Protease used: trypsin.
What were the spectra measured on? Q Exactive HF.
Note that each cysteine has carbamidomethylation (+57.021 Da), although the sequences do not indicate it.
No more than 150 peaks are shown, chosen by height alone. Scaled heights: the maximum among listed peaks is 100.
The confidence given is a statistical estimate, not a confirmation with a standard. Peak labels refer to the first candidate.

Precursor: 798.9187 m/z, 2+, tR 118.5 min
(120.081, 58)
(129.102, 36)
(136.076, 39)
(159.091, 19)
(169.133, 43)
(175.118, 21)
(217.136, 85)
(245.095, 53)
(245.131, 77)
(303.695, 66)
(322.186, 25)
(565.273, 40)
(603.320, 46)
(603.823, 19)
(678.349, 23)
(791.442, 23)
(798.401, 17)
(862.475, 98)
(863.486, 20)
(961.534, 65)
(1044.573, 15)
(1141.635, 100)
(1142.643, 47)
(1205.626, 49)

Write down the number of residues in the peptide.
13 residues in total.

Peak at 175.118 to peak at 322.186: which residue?
A residue mass of 147.068, that of phenylalanine (F), matches the observed gap of 147.068.

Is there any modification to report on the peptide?
Yes. On the peptide: oxidation on M5.

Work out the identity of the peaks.
1141.635 (y10-64), 862.475 (y7), 217.136 (a2), 245.131 (b2), 961.534 (y8), 120.081 (immonium F), 245.095 (internal PM[Oxidation]), 1205.626 (y10), 1142.643 (y10-64 13C), 603.320 (y10^2), 565.273 (y4), 322.186 (y2), 791.442 (y6), 678.349 (y5), 175.118 (y1), 863.486 (y7 13C), 603.823 (y10^2 13C), 1044.573 (y9-64)

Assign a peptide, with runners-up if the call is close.
IMFPM[Oxidation]VALLNEFR - 0.99

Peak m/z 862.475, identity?
m/z 862.475, ion y7, the last 7 residues (ALLNEFR), charge 1+.

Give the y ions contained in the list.
y1, y2, y4, y5, y6, y7, y8 and y10.